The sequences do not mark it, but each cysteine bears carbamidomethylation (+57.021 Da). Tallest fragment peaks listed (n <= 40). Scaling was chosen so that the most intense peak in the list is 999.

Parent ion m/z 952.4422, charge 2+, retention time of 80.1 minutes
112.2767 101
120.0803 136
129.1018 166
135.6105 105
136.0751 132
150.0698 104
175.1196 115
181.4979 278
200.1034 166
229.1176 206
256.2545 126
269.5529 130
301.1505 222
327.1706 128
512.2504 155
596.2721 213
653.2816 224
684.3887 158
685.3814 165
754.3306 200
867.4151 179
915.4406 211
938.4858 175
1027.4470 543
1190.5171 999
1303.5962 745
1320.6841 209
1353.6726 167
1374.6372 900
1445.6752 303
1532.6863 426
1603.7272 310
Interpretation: TAQASAALYCLTGFCNR (99%)
Formula: C80H126N24O26S2
Theoretical neutral mass: 1902.8717 Da
Precursor error: -0.9 ppm
Intensity explained: 71%
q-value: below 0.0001
Species: Toxoplasma gondii
Neutral mass: 1902.870 Da
Marked peaks:
112.2767 101 unassigned
120.0803 136 F immonium
129.1018 166 unassigned
135.6105 105 unassigned
136.0751 132 Y immonium
150.0698 104 unassigned
175.1196 115 y(1)
181.4979 278 unassigned
200.1034 166 internal AQ
229.1176 206 unassigned
256.2545 126 unassigned
269.5529 130 unassigned
301.1505 222 b(3)
327.1706 128 unassigned
512.2504 155 b(6)-H2O
596.2721 213 y(4)
653.2816 224 y(5)
684.3887 158 unassigned
685.3814 165 unassigned
754.3306 200 y(6)
867.4151 179 y(7)
915.4406 211 unassigned
938.4858 175 unassigned
1027.4470 543 y(8)
1190.5171 999 y(9)
1303.5962 745 y(10)
1320.6841 209 unassigned
1353.6726 167 unassigned
1374.6372 900 y(11)
1445.6752 303 y(12)
1532.6863 426 y(13)
1603.7272 310 y(14)

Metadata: Biological source: Toxoplasma gondii ME49. The sample: strain: ME49; extract: in-gel tryptic digest. Protease for the digest: trypsin. Spectra were acquired on Orbitrap Eclipse.